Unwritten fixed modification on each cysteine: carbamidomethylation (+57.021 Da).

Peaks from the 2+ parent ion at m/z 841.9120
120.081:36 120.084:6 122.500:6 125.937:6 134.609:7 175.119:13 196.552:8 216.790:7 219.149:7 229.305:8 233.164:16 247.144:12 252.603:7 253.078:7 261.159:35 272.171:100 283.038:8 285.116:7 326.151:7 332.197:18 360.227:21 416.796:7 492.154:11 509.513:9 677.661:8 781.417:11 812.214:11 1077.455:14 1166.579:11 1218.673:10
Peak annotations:
mz,ion
175.119,y1 +R
272.171,y2 +P
1077.455,y9
261.159,b2 +FL
360.227,b3 +V
233.164,a2
219.149,int VF-CO
247.144,int VF
120.081,immonium F
Top hit: FLVFVANFDENDPR
Probability correct: 90%
Matched intensity: 58% | Bond coverage: 5 of 13 | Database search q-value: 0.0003 | From protein: Rab GDP dissociation inhibitor (GDI2, A0A671WL85)

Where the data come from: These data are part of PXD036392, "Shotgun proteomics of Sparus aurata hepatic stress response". Species of origin: Sparus aurata. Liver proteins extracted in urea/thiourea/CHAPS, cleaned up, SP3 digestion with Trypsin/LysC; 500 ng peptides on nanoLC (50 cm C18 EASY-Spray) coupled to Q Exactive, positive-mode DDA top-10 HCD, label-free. Sample details: material: liver; trial: net handling; time: 45 days. Digestion of the proteins employed trypsin. MS/MS acquired on Q Exactive.